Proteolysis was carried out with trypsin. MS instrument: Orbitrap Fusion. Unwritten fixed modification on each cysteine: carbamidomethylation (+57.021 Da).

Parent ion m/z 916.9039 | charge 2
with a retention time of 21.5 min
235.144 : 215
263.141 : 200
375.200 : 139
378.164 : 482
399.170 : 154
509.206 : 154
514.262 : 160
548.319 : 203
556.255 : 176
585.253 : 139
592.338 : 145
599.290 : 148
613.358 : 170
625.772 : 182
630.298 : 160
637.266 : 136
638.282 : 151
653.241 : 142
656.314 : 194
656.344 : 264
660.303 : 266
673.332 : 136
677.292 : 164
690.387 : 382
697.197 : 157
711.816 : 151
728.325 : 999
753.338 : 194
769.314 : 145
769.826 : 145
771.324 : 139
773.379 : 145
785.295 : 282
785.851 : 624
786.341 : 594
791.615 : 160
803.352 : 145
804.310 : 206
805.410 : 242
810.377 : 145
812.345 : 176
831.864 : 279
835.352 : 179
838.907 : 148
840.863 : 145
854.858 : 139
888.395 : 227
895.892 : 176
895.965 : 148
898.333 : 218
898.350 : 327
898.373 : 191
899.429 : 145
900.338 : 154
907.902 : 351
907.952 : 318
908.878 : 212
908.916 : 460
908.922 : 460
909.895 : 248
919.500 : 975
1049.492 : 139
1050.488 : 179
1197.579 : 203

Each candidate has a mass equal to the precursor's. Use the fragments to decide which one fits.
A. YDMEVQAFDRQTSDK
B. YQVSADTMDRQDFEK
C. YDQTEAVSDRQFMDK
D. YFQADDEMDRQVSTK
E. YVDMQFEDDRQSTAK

YVDMQFEDDRQSTAK, choice E. Matched b and y ions per candidate: 1 for A, 0 for B, 1 for C, 0 for D and 9 for E.

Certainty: confident, 99%
Identified fragments: 690.387 -> y6, 805.410 -> y7, 1049.492 -> y9, 728.325 -> y12²⁺, 785.851 -> y13²⁺, 263.141 -> b2, 378.164 -> b3, 509.206 -> b4, 637.266 -> b5, 835.352 -> b14-NH3²⁺, 235.144 -> a2, 907.902 -> precursor-H2O²⁺, 1050.488 -> y9 M+1